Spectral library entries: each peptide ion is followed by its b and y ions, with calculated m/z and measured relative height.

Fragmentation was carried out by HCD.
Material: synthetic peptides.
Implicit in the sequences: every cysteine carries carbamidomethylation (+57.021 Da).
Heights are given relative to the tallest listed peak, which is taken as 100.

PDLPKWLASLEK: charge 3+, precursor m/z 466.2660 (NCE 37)
147.11 57 y1
213.09 100 b2
276.16 33 y2
326.17 39 b3
369.20 13 b6^2+
389.24 22 y3
423.22 9 b4
476.27 37 y4
487.79 8 y8^2+
536.31 17 y9^2+
547.31 73 y5
551.32 9 b5
660.39 54 y6
846.47 35 y7

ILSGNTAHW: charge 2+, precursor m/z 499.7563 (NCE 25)
205.10 1 y1
227.18 27 b2
314.21 2 b3
342.16 8 y2
343.16 1 y6^2+
386.67 1 y7^2+
397.71 1 b8^2+
413.19 2 y3
443.21 4 y8^2+
485.27 1 b5
514.24 2 y4
628.28 2 y5
685.31 8 y6
772.34 100 y7
794.42 1 b8
885.42 16 y8

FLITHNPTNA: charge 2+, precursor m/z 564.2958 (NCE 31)
204.10 51 y2
261.16 100 b2
726.39 70 b6
867.43 59 y8
924.49 24 b8